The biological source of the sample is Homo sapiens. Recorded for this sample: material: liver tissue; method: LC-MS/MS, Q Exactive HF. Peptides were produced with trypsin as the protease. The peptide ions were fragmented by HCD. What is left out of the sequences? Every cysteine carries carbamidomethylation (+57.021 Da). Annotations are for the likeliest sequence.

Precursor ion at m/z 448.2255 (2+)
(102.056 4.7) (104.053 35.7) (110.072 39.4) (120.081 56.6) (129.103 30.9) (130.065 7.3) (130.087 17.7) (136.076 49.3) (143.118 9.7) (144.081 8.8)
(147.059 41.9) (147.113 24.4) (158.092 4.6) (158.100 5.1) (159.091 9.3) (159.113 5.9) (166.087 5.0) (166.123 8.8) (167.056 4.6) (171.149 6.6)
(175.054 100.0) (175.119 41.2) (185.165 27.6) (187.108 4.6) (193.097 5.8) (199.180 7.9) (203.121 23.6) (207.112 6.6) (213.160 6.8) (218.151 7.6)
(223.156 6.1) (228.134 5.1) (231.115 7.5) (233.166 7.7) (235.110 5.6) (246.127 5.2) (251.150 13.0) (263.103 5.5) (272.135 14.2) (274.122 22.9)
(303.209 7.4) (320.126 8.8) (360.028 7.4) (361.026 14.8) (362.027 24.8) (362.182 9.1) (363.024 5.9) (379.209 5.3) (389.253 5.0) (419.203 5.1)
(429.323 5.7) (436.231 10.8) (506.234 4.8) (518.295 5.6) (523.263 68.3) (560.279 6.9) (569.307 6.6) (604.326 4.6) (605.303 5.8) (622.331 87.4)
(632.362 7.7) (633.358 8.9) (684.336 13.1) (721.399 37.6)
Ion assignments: y1 +R at 175.119, y3 +FN at 436.231, y4 +S at 523.263, y5 +V at 622.331, y6 +V at 721.399, b1 +(carb)-M at 175.054, b2 +V at 274.122, y1-NH3 at 158.092, y2-NH3 at 272.135, y3-NH3 at 419.203, y4-NH3 at 506.234, y5-H2O at 604.326, y5-NH3 at 605.303, a1 at 147.059, a2 at 246.127, int VS-CO at 159.113, int VS at 187.108, int SF-CO at 207.112, int SF at 235.110, immonium M at 104.053, immonium F at 120.081
Rank 1: (carb)-MVVSFNR
Confidence: 99%
Chemical formula: C38H62N12O11S
Error: -1.9 ppm
Intensity explained: 53%
Bonds covered: 5 of 6
Measured neutral mass: 894.436 Da
Order taken from the database: F5-N6